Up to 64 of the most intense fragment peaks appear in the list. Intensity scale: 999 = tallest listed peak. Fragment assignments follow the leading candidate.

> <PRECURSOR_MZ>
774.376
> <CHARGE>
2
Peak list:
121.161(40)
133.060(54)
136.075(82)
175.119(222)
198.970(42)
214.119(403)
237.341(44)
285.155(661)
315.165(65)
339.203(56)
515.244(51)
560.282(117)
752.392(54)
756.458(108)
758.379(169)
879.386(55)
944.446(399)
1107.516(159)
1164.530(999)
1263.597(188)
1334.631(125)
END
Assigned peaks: y1 133.060, y5 515.244, y7 758.379, y9 944.446, y10 1107.516, y11 1164.530, y12 1263.597, y13 1334.631, b2 214.119, b3 285.155, imm. Y 136.075
Possible identities:
1. VNAVGYGESRPVADN [0.99]
Elemental formula: C65H102N20O24
Theoretical neutral mass: 1546.7376 Da
Backbone bonds with an ion: 8 of 14
Protein: Outer membrane porin F (oprF, P13794)
Protein positions: 315-329
Species: Pseudomonas aeruginosa
Cleavage: one end was not made by the enzyme
Order taken from the database: V1-N2, G7-E8, S9-R10, P11-D14

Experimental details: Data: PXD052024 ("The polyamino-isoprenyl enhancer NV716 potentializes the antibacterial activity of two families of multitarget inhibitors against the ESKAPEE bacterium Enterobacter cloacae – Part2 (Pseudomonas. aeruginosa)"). The sample was taken from Pseudomonas aeruginosa BWHPSA046. Experimental condition: strain: PAO1; material: total cell lysate; extract: streptavidin enrichment of desthiobiotin-clicked proteins. Digested with trypsin. Instrument = Q Exactive Plus. Processing: isotope clusters collapsed and converted to charge 1; other peaks left as measured.